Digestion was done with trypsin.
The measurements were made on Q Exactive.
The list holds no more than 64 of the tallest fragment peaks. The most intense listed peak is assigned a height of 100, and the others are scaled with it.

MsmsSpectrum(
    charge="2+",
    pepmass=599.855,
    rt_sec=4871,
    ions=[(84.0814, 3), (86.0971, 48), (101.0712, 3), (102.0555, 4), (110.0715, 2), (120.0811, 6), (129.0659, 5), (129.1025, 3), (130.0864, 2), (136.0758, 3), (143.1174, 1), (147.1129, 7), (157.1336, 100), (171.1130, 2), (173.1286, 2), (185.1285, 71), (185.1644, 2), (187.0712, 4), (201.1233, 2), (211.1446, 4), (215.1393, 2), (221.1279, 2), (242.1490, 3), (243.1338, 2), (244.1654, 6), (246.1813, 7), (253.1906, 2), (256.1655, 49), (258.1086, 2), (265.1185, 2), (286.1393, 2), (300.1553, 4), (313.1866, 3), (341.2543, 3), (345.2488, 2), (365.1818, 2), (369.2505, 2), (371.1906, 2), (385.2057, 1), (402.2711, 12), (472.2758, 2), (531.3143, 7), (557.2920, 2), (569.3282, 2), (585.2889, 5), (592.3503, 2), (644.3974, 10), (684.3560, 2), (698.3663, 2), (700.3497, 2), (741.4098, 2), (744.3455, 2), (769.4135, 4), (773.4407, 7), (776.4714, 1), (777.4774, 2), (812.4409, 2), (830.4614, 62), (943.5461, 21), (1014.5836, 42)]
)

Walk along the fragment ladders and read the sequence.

The 2+ precursor at m/z 599.855 corresponds to a neutral mass of 1197.695 Da.

y series read C-terminus first; origin at water plus a proton (19.018):
y1 147.1129: +128.0951 = K
y2 246.1813: +99.0684 = V
y3 345.2488: +99.0675 = V
y4 402.2711: +57.0223 = G
y5 531.3143: +129.0432 = E
y6 644.3974: +113.0831 = L/I
y7 773.4407: +129.0433 = E
y8 830.4614: +57.0207 = G
y9 943.5461: +113.0847 = L/I
y10 1014.5836: +71.0375 = A
Gap from the last y ion to MH+: 184.12 = a mass that would fit A + L/I

We read the b series from the N-terminus, starting from a proton (1.007):
b2 185.1285: +184.1212 = a mass that would fit A + L/I
b3 256.1655: +71.0370 = A
b4 369.2505: +113.0850 = L/I

Result: [184.1212]ALGELEGVVK, incomplete where a mass is shown. Read L as L or I.

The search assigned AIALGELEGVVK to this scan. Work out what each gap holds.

184.1212: AI, 184.121 by calculation
Total: 1197.697 Da calculated, 1197.695 Da from the precursor.

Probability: 99%
Assigned peaks: a2 at 157.1336, b2 at 185.1285, y8 at 830.4614, b3 at 256.1655, imm(L/I) at 86.0971, y10 at 1014.5836, y9 at 943.5461, y4 at 402.2711, y6 at 644.3974, y5 at 531.3143, y2 at 246.1813, y7 at 773.4407, y1 at 147.1129, int. LGE at 300.1553, imm(E) at 102.0555, int. GE at 187.0712, a4 at 341.2543, y1-H2O at 129.1025, imm(K-NH3) at 84.0814, int. ALG at 242.1490, int. EL at 243.1338, y9++ at 472.2758, int. LG at 171.1130, int. EGV at 286.1393, y3 at 345.2488, b4 at 369.2505, int. EL-CO at 215.1393, int. ALGE at 371.1906, y1-NH3 at 130.0864, int. EGVV at 385.2057, int. LG-CO at 143.1174